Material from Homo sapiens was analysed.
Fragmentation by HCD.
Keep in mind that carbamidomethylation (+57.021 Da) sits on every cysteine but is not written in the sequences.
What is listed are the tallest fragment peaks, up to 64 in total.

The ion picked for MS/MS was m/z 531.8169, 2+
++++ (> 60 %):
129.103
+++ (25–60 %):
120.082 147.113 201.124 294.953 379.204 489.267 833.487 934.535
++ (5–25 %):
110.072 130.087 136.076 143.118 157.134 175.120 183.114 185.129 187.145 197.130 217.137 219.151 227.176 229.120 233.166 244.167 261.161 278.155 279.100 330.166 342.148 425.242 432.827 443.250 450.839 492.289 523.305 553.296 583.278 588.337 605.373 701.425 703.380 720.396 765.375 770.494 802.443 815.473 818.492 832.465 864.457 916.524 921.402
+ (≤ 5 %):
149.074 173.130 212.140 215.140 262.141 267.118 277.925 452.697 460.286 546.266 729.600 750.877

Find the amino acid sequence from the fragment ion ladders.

The precursor appears at m/z 531.8169 with charge 2+; its neutral mass is 1061.619 Da.

The y series is read from the C-terminus and starts from water plus a proton (19.018):
y1 147.113: +128.095 = K
y2 278.155: +131.042 = M
y3 379.204: +101.049 = T
y4 492.289: +113.085 = L/I
y5 605.373: +113.084 = L/I
y6 720.396: +115.023 = D
y7 833.487: +113.091 = L/I
y8 934.535: +101.048 = T
The gap from the last y ion to the whole peptide (MH+) is 128.09, which corresponds to K

The peptide assignment is KTLDLLTMK, for which the calculated mass is 1061.615 Da. Note that the steps do not separate L from I.

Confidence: 99%
Peaks accounted for: 129.103: y1-H2O, 130.087: y1-NH3, 147.113: y1, 212.140: b2-H2O, 278.155: y2, 330.166: TLD internal, 379.204: y3, 443.250: TLDL internal, 492.289: y4, 523.305: parent-NH3²⁺, 605.373: y5, 703.380: y6-NH3, 720.396: y6, 815.473: y7-H2O, 833.487: y7, 916.524: b8, 934.535: y8